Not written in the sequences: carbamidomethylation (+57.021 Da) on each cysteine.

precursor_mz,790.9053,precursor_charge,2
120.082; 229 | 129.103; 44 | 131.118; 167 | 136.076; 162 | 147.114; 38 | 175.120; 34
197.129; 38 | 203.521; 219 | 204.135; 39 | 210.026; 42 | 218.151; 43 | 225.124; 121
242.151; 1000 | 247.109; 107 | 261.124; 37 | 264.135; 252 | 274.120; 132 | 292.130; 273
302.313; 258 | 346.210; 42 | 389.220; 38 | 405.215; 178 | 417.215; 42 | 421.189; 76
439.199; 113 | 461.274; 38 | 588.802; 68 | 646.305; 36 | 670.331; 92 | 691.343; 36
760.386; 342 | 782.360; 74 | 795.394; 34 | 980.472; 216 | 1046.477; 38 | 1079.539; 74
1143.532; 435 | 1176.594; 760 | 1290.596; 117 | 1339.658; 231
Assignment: LQYPVGYPSDKEGK
Confidence: confident
Modified residues: none
Molecular formula: C72H109N17O23
Mass error: +4.9 ppm
Matched intensity: 65%
Species: Bos taurus
Interpreted peaks: 129.103 = y1-H2O; 136.076 = immonium Y; 147.114 = y1; 197.129 = PV internal; 204.135 = y2; 225.124 = b2-NH3; 242.151 = b2; 261.124 = YP internal; 264.135 = QY-CO internal; 292.130 = QY internal; 405.215 = b3; 417.215 = YPVG internal; 461.274 = y4; 588.802 = y11 2+; 646.305 = y6-NH3; 670.331 = y12 2+; 760.386 = y7; 980.472 = y9; 1079.539 = y10; 1176.594 = y11; 1339.658 = y12

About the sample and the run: The origin of the sample is Bos taurus. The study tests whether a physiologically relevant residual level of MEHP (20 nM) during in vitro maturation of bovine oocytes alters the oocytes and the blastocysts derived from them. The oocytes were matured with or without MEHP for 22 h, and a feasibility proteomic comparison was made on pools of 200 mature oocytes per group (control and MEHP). The peptides result from digestion with trypsin. Acquisition was done on Q Exactive.